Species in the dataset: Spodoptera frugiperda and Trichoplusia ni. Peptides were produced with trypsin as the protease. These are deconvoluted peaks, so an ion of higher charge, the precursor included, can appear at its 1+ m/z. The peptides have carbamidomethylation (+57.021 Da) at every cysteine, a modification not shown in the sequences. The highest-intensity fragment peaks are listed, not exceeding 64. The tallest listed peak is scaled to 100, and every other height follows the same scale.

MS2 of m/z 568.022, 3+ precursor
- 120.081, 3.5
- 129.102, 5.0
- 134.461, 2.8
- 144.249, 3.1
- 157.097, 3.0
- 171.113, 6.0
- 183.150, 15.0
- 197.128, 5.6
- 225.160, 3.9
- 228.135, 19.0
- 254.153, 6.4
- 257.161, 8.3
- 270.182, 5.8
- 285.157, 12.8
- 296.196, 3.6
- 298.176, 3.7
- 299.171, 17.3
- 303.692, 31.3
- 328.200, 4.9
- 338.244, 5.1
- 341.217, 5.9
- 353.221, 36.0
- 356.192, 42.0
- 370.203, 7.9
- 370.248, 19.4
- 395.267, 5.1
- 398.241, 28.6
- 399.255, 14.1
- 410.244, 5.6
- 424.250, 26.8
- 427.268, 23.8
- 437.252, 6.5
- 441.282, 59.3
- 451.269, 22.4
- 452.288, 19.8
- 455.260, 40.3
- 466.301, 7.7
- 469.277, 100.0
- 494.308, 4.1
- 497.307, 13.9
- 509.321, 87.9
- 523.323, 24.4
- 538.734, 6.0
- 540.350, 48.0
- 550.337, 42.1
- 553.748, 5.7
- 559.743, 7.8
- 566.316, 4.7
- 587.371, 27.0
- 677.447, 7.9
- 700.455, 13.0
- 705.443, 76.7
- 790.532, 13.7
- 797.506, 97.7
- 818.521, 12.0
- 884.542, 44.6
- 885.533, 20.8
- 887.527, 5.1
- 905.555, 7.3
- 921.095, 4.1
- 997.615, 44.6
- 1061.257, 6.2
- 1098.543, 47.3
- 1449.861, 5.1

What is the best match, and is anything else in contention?
RLPAAPVLSPLWLLR, near certain

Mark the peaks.
797.506	y6
509.321	b5
705.443	b7
884.542	y7
997.615	y8
353.221	b7(2+)
303.692	b6(2+)
587.371	y4
399.255	y6(2+)
790.532	a8
700.455	y5
818.521	b8
677.447	a7
905.555	b9
298.176	int LSP

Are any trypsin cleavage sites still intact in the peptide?
1 (after R1).

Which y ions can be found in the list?
y4, y5, y6, y7 and y8.